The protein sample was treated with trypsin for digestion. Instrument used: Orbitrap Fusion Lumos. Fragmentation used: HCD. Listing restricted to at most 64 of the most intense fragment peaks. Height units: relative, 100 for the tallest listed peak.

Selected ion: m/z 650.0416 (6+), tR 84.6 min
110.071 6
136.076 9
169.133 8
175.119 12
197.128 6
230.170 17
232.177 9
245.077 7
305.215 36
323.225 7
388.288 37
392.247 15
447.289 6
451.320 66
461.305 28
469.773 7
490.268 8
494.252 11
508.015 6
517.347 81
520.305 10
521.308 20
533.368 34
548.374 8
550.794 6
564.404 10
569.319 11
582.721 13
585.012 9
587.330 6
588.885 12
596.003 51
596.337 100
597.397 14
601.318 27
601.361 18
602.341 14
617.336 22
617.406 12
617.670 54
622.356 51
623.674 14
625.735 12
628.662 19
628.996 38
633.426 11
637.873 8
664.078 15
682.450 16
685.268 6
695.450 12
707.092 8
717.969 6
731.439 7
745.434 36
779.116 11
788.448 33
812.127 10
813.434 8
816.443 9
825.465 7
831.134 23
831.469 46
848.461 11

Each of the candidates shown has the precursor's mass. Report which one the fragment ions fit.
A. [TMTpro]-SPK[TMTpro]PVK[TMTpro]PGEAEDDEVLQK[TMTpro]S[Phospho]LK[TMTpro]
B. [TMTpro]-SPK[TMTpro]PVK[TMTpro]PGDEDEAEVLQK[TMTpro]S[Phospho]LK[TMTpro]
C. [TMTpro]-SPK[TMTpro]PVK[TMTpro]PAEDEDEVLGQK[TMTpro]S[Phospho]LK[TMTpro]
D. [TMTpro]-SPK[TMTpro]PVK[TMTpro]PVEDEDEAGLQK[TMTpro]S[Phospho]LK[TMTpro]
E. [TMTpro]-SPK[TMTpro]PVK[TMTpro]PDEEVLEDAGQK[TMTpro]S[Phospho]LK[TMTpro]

Which one? D, [TMTpro]-SPK[TMTpro]PVK[TMTpro]PVEDEDEAGLQK[TMTpro]S[Phospho]LK[TMTpro].

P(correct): 0.99
Fragment ions:
ion	m/z
whole tag	305.215
b1	392.247
y1	451.320
b3++	461.305
b6+++	517.347
y4-H3PO4++	533.368
y2	564.404
b8+++	582.721
y5-H3PO4++	597.397
b9+++	625.735
y3-H3PO4	633.426
y5-NH3++	637.873
b10+++	664.078
y7-H3PO4++	682.450
internal-PVEDED	685.268
b11+++	707.092
y8-H3PO4++	717.969
y7++	731.439
b12+++	745.434
b13+++	788.448
b14+++	812.127
b15+++	831.134
b15+++ iso1	831.469